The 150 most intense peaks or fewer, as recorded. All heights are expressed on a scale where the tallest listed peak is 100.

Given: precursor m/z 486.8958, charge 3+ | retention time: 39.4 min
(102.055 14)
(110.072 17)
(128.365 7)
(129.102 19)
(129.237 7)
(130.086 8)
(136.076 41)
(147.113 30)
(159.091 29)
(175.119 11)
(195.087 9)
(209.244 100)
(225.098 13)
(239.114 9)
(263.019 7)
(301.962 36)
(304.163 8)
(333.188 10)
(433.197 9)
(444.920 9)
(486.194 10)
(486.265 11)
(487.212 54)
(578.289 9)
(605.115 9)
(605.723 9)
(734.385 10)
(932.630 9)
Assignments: 147.113 y1, 333.188 y2, 578.289 y5, 734.385 y7, 239.114 b2, 433.197 b4, 129.102 y1-H2O, 130.086 y1-NH3, 102.055 E immonium, 110.072 H immonium, 136.076 Y immonium, 159.091 W immonium
Best candidate: THGHEYGVSTGWK
Confidence: confident
Mods: none
Explained intensity: 40%
Bond coverage: 6 of 12
Stretches of unproven order: T1-H2, G3-H4, E5-Y6, G7-V8, S9-G11

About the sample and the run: Sample: Arabidopsis thaliana. Conditions of this sample: strain: Columbia-0; genotype: wild type. The digesting enzyme was trypsin. The measurements used Q Exactive HF as the mass spectrometer and HCD for fragmentation.